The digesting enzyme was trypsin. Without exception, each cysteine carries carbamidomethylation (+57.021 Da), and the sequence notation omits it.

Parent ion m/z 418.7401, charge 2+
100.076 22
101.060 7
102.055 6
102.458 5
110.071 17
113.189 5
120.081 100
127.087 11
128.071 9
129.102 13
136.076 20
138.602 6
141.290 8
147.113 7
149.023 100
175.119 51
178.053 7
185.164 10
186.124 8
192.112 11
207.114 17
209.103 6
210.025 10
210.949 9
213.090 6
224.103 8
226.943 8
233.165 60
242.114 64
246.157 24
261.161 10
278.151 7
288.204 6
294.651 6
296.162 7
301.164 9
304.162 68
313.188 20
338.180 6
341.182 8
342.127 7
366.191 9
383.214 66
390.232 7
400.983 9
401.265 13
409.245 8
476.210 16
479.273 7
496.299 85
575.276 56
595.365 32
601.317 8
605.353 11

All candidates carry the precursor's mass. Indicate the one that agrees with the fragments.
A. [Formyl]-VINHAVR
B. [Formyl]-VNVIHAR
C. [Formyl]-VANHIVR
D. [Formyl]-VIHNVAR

The answer is [Formyl]-VNVIHAR, option B.

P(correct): 90%
Fragment assignments:
y1: 175.12
y2: 246.16
y3: 383.21
y4: 496.30
y5: 595.37
b1: 128.07
b2: 242.11
b3: 341.18
b5++: 296.16
y3-NH3: 366.19
y4-NH3: 479.27
b2-H2O: 224.10
a1: 100.08
a3: 313.19
immonium H: 110.07